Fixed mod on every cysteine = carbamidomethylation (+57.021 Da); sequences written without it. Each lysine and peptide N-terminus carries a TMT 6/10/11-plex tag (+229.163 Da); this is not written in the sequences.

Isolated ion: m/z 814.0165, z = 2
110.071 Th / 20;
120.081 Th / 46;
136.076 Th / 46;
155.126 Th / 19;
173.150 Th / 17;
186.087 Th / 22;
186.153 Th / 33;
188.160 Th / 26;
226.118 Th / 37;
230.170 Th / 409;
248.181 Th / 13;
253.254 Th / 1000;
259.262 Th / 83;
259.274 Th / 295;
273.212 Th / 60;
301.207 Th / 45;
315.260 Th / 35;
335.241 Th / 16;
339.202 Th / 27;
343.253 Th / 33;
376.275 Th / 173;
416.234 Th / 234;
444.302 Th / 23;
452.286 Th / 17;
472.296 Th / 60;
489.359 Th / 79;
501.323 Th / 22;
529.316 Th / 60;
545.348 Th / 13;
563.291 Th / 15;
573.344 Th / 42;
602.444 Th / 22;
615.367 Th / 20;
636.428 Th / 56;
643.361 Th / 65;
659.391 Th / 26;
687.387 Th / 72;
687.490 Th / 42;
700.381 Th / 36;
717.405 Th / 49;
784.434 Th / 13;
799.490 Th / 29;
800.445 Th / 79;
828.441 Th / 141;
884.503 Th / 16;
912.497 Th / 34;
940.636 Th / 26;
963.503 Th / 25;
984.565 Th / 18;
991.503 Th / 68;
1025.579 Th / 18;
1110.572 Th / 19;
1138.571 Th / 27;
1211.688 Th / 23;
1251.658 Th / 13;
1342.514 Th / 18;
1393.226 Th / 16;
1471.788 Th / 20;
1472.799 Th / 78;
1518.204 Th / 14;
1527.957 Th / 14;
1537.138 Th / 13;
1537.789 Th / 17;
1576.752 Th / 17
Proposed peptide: LETNPQLIIK
Chance of being right: 0.99
Modified residues: only the fixed ones
Elemental formula: C69[13C]8H133N15[15N]2O20
Error: +3.8 ppm
Matched intensity: 26%
Cleavages seen: 9 of 9
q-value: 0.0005
Protein match: Hypoxia up-regulated protein 1 (MGAL_10B092176A, A0A8B6D4X4)
Location: 246-255
Organism: Mytilus galloprovincialis
Measured neutral mass: 1626.018 Da
Stretches of unproven order: none
Interpreted peaks: whole tag at 230.170, a1+ at 315.260, b1+ at 343.253, y1+ at 376.275, a2+ at 444.302, b2+ at 472.296, y2+ at 489.359, a3+ at 545.348, b3+ at 573.344, y3+ at 602.444, a4+ at 659.391, b4+ at 687.387, b5+ at 784.434, a6+ at 884.503, b6+ at 912.497, y6+ at 940.636, b7+ at 1025.579
Likely also present: ADLNGQYFLK (2+, m/z 813.97): b2+ at 416.234, b3+ at 529.316, y3+ at 636.428, b4+ at 643.361, b5+ at 700.381, y4+ at 799.490, b6+ at 828.441, y6+ at 984.565, b7+ at 991.503, b8+ at 1138.571, y8+ at 1211.688, b9+ at 1251.658

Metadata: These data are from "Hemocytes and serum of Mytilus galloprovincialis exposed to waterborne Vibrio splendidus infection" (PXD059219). Material from Mytilus galloprovincialis was analysed. Recorded for this sample: run type: fraction series; material: hemocytes; tmt mix: 5 control and 5 Vibrio splendidus infected pools; fraction: high pH fraction 6. Enzyme used for proteolysis: trypsin. Instrument: LTQ Orbitrap Elite.